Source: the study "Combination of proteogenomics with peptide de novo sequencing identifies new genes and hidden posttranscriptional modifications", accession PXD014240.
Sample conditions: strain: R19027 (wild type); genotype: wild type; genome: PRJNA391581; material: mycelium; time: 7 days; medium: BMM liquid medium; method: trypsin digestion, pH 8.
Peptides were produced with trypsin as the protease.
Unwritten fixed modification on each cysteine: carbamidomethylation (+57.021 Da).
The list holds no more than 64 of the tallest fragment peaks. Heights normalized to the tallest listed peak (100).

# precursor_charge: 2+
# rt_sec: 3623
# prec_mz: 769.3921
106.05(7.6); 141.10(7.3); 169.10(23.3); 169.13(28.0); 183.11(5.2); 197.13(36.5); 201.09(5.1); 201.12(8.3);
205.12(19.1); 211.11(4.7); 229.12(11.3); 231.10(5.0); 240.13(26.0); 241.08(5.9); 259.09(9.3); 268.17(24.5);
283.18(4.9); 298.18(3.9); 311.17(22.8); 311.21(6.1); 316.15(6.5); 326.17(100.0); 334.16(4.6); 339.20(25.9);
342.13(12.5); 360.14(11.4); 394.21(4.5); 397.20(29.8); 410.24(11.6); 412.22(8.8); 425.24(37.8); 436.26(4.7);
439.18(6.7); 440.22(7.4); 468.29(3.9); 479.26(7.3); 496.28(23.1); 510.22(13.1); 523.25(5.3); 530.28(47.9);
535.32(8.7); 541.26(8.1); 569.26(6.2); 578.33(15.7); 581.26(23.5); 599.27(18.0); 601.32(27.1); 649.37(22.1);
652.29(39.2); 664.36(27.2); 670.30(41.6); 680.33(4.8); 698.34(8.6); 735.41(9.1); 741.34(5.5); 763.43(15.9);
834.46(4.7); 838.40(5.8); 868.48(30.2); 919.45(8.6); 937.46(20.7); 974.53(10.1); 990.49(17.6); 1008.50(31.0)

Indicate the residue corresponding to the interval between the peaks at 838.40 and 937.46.
Spacing 99.06 -> valine (V), residue mass 99.07.

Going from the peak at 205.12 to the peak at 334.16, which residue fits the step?
The step is 129.04; glutamate (E) has residue mass 129.04 and matches it.

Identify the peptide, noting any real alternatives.
1) EETPAAAPAVAPVEVS (confidence 99%)

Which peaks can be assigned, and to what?
106.05 -> y1, 205.12 -> y2, 334.16 -> y3, 530.28 -> y5, 601.32 -> y6, 868.48 -> y9, 259.09 -> b2, 360.14 -> b3, 599.27 -> b6, 670.30 -> b7, 838.40 -> b9, 937.46 -> b10, 1008.50 -> b11, 316.15 -> y3-18, 241.08 -> b2-18, 342.13 -> b3-18, 439.18 -> b4-18, 510.22 -> b5-18, 581.26 -> b6-18, 652.29 -> b7-18, 919.45 -> b10-18, 990.49 -> b11-18, 231.10 -> a2, 240.13 -> int PAA, 268.17 -> int PAV, 311.17 -> int PAAA, 326.17 -> int PVE, 339.20 -> int APAV, 425.24 -> int PVEV, 436.26 -> int PAVAP, 479.26 -> int PAAAPA, 535.32 -> int PAVAPV

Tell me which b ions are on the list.
b2, b3, b6, b7, b9, b10 and b11.

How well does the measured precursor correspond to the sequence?
Error in ppm: +1.6 (calculated m/z 769.3909).

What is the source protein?
Uncharacterized protein (SMACR_03483, A0A8S8ZQJ9), residues 111 to 126.